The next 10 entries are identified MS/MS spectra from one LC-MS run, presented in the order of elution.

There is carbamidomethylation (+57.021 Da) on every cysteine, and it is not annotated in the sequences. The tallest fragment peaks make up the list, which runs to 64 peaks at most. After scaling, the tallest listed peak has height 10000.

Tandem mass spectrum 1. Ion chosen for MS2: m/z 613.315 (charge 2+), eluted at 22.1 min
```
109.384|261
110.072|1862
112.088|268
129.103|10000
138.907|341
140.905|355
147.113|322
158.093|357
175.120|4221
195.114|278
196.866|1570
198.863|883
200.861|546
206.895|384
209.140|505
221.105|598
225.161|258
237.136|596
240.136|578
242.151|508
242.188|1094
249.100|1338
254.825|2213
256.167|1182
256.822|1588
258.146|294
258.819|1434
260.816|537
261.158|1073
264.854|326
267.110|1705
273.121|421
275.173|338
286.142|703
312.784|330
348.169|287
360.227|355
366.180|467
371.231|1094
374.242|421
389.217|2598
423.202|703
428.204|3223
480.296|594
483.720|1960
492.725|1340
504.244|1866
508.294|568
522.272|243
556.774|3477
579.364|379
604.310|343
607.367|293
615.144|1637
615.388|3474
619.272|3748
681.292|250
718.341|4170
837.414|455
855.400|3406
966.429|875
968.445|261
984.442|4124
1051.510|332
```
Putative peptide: IKEHVDDVDR, 0.99
Theoretical neutral mass: 1224.6099 Da
Cleavages seen: 8 of 9
Neutral mass: 1224.615 Da
Identified fragments:
175.12 y1
389.22 y3
504.24 y4
619.27 y5
718.34 y6
855.40 y7
428.20 y7^2+
984.44 y8
492.73 y8^2+
556.77 y9^2+
242.19 b2
371.23 b3
508.29 b4
837.41 b7
1051.51 b9
158.09 y1-NH3
273.12 y2-NH3
966.43 y8-H2O
483.72 y8-H2O^2+
225.16 b2-NH3
480.30 a4
604.31 parent-H2O^2+
209.14 int. HV-CO
237.14 int. HV
240.14 int. KE-H2O
249.10 int. EH-H2O
258.15 int. KE
267.11 int. EH
348.17 int. EHV-H2O
366.18 int. EHV
110.07 imm. H
112.09 imm. R-NH3

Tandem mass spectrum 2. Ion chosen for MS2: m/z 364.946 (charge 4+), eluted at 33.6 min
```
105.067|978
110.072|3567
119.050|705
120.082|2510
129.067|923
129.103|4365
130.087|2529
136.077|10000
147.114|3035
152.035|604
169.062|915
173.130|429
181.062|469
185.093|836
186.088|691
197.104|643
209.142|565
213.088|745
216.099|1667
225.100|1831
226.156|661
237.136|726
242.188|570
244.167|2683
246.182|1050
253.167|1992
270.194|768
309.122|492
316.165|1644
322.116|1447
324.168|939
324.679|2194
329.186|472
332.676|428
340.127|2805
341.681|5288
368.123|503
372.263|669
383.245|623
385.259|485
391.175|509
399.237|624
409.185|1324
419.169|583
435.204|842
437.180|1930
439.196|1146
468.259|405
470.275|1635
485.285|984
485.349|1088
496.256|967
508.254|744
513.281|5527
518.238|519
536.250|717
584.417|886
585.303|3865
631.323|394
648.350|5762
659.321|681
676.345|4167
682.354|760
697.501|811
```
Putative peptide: LRENYVPDSHVK, 0.99
Theoretical neutral mass: 1455.7470 Da
Cleavages seen: 10 of 11
Neutral mass: 1455.755 Da
Identified fragments:
147.11 y1
246.18 y2
383.25 y3
470.28 y4
585.30 y5
682.35 y6
341.68 y6^2+
270.19 b2
399.24 b3
513.28 b4
676.35 b5
129.10 y1-H2O
130.09 y1-NH3
332.68 y6-H2O^2+
253.17 b2-NH3
496.26 b4-NH3
659.32 b5-NH3
485.29 a4
648.35 a5
185.09 int. PD-CO
197.10 int. SH-CO
209.14 int. HV-CO
213.09 int. PD
225.10 int. SH
237.14 int. HV
322.12 int. DSH-H2O
324.17 int. SHV
340.13 int. DSH
437.18 int. PDSH
439.20 int. DSHV
536.25 int. PDSHV
110.07 imm. H
136.08 imm. Y

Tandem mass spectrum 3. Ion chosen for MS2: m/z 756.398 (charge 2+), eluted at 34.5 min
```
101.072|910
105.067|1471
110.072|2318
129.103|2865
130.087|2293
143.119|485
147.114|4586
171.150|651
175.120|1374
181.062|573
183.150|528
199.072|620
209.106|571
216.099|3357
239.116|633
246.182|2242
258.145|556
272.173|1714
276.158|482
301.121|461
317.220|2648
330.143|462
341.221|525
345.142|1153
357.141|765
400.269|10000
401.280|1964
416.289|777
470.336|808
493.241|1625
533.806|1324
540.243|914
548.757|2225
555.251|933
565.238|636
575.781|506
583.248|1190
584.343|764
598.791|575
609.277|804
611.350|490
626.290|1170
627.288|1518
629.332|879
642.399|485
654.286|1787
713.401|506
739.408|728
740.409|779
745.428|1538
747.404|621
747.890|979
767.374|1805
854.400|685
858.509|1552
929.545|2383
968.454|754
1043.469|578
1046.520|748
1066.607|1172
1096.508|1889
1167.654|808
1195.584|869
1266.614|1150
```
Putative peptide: SQETHALSNQVAVK, 0.99
Theoretical neutral mass: 1510.7740 Da
Cleavages seen: 12 of 13
Neutral mass: 1510.781 Da
Identified fragments:
147.11 y1
246.18 y2
317.22 y3
416.29 y4
745.43 y7
858.51 y8
929.55 y9
1066.61 y10
533.81 y10^2+
1167.65 y11
216.10 b2
345.14 b3
583.25 b5
654.29 b6
767.37 b7
854.40 b8
968.45 b9
1096.51 b10
548.76 b10^2+
1195.58 b11
1266.61 b12
129.10 y1-H2O
130.09 y1-NH3
199.07 b2-NH3
565.24 b5-H2O
540.24 b10-NH3^2+
555.25 a5
626.29 a6
747.89 parent-NH3^2+
209.11 int. HA
239.12 int. TH
330.14 int. SNQ
101.07 imm. Q
110.07 imm. H

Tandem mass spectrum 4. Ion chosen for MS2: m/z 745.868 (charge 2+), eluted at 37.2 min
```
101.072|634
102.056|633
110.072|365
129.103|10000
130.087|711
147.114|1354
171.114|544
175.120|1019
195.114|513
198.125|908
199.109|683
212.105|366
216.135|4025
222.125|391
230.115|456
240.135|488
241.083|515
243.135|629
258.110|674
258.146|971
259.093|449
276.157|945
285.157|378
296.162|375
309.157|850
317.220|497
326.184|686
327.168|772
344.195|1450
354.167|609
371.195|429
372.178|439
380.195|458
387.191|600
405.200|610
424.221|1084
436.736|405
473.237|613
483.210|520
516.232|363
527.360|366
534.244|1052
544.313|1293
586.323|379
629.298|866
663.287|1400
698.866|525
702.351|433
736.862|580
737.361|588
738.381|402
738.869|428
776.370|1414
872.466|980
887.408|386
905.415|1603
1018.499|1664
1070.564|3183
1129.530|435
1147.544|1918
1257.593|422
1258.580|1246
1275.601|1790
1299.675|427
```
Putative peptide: SKQELEIEEEEK, 0.99
Theoretical neutral mass: 1489.7148 Da
Cleavages seen: 11 of 11
Neutral mass: 1489.721 Da
Identified fragments:
147.11 y1
276.16 y2
405.20 y3
534.24 y4
663.29 y5
776.37 y6
905.42 y7
1018.50 y8
1147.54 y9
1275.60 y10
702.35 y11^2+
216.14 b2
344.20 b3
473.24 b4
586.32 b5
129.10 y1-H2O
130.09 y1-NH3
258.15 y2-H2O
387.19 y3-H2O
516.23 y4-H2O
887.41 y7-H2O
1129.53 y9-H2O
1257.59 y10-H2O
1258.58 y10-NH3
629.30 y10-H2O^2+
198.13 b2-H2O
199.11 b2-NH3
326.18 b3-H2O
327.17 b3-NH3
736.86 parent-H2O^2+
737.36 parent-NH3^2+
230.12 int. QE-CO
241.08 int. EE-H2O
243.14 int. EL
258.11 int. QE
259.09 int. EE
354.17 int. ELE-H2O
371.20 int. QEL
372.18 int. ELE
101.07 imm. Q
102.06 imm. E

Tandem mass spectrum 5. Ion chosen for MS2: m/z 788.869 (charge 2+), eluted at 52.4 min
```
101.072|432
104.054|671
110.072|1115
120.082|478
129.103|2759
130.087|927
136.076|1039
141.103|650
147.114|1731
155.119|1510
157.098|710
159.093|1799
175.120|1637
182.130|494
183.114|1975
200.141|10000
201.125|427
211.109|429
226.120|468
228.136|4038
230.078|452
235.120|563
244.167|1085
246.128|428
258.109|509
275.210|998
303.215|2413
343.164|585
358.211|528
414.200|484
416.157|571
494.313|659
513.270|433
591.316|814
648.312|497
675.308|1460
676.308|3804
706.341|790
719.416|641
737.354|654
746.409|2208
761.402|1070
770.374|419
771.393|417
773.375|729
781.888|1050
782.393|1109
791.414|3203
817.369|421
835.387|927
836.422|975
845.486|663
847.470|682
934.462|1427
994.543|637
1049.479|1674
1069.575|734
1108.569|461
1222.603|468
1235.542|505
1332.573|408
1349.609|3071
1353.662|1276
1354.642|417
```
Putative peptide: NIGGWDVEDNSDKK, 0.99
Theoretical neutral mass: 1575.7165 Da
Cleavages seen: 8 of 13
Neutral mass: 1575.723 Da
Identified fragments:
147.11 y1
275.21 y2
591.32 y5
706.34 y6
835.39 y7
934.46 y8
1049.48 y9
1349.61 y12
675.31 y12^2+
228.14 b2
129.10 y1-H2O
130.09 y1-NH3
817.37 y7-H2O
1332.57 y12-NH3
211.11 b2-NH3
200.14 a2
230.08 int. DN
416.16 int. GGWD
159.09 imm. W

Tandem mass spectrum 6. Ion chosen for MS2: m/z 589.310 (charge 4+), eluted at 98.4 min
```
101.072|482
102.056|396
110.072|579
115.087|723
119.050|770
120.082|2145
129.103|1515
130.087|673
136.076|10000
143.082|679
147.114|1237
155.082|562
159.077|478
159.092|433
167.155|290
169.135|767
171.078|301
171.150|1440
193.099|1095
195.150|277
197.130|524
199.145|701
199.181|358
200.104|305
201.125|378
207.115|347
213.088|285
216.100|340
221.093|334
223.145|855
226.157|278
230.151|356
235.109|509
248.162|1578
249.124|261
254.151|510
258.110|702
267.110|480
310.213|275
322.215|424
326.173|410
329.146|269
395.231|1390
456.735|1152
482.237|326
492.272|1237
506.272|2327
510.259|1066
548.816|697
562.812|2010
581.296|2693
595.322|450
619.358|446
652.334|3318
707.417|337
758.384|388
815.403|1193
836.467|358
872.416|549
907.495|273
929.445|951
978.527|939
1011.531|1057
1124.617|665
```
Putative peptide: SKHELYGPVILSTGGYAADFTK, 0.99
Theoretical neutral mass: 2353.1954 Da
Cleavages seen: 16 of 21
Neutral mass: 2353.211 Da
Identified fragments:
147.11 y1
248.16 y2
395.23 y3
510.26 y4
581.30 y5
652.33 y6
872.42 y8
929.45 y9
482.24 b4
595.32 b5
758.38 b6
815.40 b7
456.74 b8^2+
1011.53 b9
506.27 b9^2+
1124.62 b10
562.81 b10^2+
619.36 b11^2+
129.10 y1-H2O
130.09 y1-NH3
230.15 y2-H2O
115.09 int. AA-CO
143.08 int. AA
155.08 int. GP
159.08 int. TG
169.14 int. PV-CO
193.10 int. YG-CO
197.13 int. PV
201.13 int. LS
207.12 int. YA-CO
216.10 int. TGG
221.09 int. YG
235.11 int. YA
249.12 int. FT
254.15 int. GPV
258.11 int. AAD
267.11 int. HE
310.21 int. PVI
102.06 imm. E
110.07 imm. H
120.08 imm. F
136.08 imm. Y

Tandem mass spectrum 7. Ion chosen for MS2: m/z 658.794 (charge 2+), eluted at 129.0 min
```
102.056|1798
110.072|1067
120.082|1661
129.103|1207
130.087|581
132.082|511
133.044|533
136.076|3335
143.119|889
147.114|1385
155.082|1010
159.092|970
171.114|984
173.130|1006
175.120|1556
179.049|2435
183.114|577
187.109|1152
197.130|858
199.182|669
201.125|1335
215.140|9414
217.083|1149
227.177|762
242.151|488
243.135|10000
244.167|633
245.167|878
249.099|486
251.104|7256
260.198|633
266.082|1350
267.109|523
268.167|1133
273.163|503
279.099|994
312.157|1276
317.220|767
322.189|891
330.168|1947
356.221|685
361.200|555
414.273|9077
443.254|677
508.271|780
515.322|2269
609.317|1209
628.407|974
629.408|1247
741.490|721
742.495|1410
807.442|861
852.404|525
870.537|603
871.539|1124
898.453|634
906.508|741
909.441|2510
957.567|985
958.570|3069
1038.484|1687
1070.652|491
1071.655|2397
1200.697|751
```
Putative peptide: DYEGGWTFWR, 0.99
Theoretical neutral mass: 1315.5622 Da
Cleavages seen: 6 of 9
Neutral mass: 1315.573 Da
Identified fragments:
175.12 y1
361.20 y2
508.27 y3
609.32 y4
909.44 y7
1038.48 y8
279.10 b2
251.10 a2
102.06 imm. E
120.08 imm. F
136.08 imm. Y
159.09 imm. W

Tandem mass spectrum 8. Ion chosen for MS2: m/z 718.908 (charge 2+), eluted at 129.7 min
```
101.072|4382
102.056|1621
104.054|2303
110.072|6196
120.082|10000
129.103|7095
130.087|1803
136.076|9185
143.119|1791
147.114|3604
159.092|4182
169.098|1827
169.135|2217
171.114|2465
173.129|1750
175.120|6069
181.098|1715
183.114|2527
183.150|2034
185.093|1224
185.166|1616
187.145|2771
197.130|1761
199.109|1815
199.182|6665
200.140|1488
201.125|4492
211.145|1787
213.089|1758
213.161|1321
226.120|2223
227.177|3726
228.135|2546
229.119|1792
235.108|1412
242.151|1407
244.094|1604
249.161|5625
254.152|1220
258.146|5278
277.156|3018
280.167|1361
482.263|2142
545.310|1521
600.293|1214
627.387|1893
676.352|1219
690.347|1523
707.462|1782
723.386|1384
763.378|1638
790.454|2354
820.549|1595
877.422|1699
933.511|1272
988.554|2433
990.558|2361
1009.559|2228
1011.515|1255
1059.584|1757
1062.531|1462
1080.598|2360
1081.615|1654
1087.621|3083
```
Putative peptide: SGIVAAETIISTFK, 0.90
Theoretical neutral mass: 1435.7922 Da
Cleavages seen: 5 of 13
Neutral mass: 1435.801 Da
Identified fragments:
147.11 y1
482.26 y4
1009.56 y9
1080.60 y10
258.15 b3
129.10 y1-H2O
130.09 y1-NH3
277.16 y2-NH3
102.06 imm. E
120.08 imm. F

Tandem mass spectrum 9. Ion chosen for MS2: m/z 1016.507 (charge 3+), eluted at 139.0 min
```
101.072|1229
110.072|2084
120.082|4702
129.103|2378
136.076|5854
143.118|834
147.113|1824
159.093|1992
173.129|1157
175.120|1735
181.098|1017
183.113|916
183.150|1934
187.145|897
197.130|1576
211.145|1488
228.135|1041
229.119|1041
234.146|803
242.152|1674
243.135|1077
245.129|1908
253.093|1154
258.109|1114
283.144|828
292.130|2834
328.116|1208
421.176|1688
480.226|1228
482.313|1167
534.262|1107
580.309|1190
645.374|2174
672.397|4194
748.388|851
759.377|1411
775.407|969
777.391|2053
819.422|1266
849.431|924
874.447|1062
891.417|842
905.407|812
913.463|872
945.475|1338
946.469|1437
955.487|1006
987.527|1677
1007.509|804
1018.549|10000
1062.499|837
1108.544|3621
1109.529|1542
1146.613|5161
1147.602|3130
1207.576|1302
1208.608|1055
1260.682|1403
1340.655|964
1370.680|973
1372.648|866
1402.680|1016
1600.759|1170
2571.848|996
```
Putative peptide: NLHDPSIPIIFSNNDYVYANDYPLPR, 0.90
Theoretical neutral mass: 3046.4825 Da
Cleavages seen: 11 of 25
Neutral mass: 3046.499 Da
Identified fragments:
175.12 y1
482.31 y4
645.37 y5
945.48 y8
1108.54 y9
1370.68 y11
228.14 b2
480.23 b4
777.39 b7
874.45 b8
987.53 b9
759.38 b7-H2O
110.07 imm. H
120.08 imm. F
136.08 imm. Y

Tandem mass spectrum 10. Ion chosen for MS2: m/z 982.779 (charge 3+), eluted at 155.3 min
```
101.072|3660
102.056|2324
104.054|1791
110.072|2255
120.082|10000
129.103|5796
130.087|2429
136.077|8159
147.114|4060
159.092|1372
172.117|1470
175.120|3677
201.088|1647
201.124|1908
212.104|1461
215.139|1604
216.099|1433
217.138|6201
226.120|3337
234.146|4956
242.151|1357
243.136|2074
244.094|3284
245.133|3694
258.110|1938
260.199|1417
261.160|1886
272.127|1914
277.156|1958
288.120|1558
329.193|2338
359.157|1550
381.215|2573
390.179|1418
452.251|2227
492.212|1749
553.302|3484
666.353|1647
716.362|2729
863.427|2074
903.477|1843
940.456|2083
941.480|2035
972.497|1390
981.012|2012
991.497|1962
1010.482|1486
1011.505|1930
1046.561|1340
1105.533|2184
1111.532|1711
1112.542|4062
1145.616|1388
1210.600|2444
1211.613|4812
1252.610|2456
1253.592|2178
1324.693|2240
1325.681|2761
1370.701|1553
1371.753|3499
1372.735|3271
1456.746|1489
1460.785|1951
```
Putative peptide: MIETFNEISEDQEQFNQFYTAFSK, 0.90
Theoretical neutral mass: 2945.3066 Da
Cleavages seen: 11 of 23
Neutral mass: 2945.315 Da
Identified fragments:
147.11 y1
234.15 y2
381.22 y3
452.25 y4
553.30 y5
277.16 y5^2+
716.36 y6
863.43 y7
991.50 y8
1105.53 y9
1252.61 y10
245.13 b2
129.10 y1-H2O
130.09 y1-NH3
217.14 a2
390.18 int. QFN
492.21 int. ETFN
101.07 imm. Q
102.06 imm. E
104.05 imm. M
120.08 imm. F
136.08 imm. Y

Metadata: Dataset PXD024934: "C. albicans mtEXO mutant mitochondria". Derived from Candida albicans. Isolated mitochondria; filter-aided sample preparation with trypsin digestion on 30 kDa spin filters; LC-MS/MS on an LTQ Orbitrap Elite. Sample conditions: material: isolated mitochondria; extract: FASP trypsin digest. Cleaved with trypsin. Instrument = LTQ Orbitrap Elite; fragmentation = HCD.